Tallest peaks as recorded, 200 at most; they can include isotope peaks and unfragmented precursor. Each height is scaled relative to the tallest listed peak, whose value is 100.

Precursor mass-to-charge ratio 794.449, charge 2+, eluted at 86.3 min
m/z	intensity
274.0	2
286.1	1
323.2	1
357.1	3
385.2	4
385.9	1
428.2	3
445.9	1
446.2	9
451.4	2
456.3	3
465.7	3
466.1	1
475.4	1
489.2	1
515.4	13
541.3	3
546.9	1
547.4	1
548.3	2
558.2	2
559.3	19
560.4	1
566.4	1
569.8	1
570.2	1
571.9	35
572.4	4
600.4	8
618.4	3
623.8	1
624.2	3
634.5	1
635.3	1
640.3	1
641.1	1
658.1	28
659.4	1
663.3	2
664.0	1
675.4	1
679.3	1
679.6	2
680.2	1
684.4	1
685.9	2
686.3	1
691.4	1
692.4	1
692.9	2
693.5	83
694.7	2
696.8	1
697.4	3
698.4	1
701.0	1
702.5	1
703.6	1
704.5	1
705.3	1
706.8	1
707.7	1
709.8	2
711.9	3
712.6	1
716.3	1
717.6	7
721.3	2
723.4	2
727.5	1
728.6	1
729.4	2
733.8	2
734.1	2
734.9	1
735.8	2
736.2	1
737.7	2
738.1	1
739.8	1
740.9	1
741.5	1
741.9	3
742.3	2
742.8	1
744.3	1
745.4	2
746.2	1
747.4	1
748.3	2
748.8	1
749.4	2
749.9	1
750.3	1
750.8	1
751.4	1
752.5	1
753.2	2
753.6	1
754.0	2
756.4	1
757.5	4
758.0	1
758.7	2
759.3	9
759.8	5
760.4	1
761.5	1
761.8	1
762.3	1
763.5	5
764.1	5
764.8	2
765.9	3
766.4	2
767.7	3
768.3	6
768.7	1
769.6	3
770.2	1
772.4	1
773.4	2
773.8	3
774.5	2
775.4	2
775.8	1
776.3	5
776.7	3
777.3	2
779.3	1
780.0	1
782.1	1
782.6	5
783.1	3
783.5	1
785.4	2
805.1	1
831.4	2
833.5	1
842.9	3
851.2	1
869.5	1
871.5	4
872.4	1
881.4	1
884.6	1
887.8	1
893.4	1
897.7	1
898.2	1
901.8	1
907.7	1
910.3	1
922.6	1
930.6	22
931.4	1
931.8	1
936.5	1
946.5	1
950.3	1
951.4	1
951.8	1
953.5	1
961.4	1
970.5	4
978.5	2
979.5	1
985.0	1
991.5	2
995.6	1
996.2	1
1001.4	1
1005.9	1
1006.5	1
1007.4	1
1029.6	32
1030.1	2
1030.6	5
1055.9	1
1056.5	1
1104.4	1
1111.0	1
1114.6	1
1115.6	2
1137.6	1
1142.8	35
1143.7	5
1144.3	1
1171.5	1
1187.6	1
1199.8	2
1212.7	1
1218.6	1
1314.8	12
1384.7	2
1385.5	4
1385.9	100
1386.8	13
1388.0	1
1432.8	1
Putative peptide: (+304.21)-ALEVGGVVIGDAPS, 99%
Bond coverage: 9 of 13
Source protein: Aldehyde dehydrogenase family protein (KY5_5834, A0A291QGX0)
Residues: 427-440
Species: Streptomyces formicae
Measured neutral mass: 1586.883 Da
Termini: one end was not made by the enzyme
Assigned peaks: 274.0 (y_3) | 446.2 (y_5) | 559.3 (y_6) | 871.5 (y_10) | 970.5 (y_11) | 618.4 (b_3) | 717.6 (b_4) | 774.5 (b_5) | 930.6 (b_7) | 1029.6 (b_8) | 1142.8 (b_9) | 1199.8 (b_10) | 1314.8 (b_11) | 1385.9 (b_12) | 428.2 (y_5-H2O) | 541.3 (y_6-H2O) | 600.4 (b_3-H2O) | 560.4 (y_6 isotope) | 872.4 (y_10 isotope) | 1143.7 (b_9 isotope) | 1386.8 (b_12 isotope)

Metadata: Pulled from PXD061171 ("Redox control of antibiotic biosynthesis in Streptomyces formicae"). The sample analysed here came from Streptomyces formicae. The sample: material: whole-cell biomass; medium: SFM agar; time: 5 days growth. The peptides result from digestion with trypsin. Tandem mass spectra were obtained on Orbitrap Eclipse by means of CID fragmentation. The fragment scans are low resolution (about ±0.5 m/z).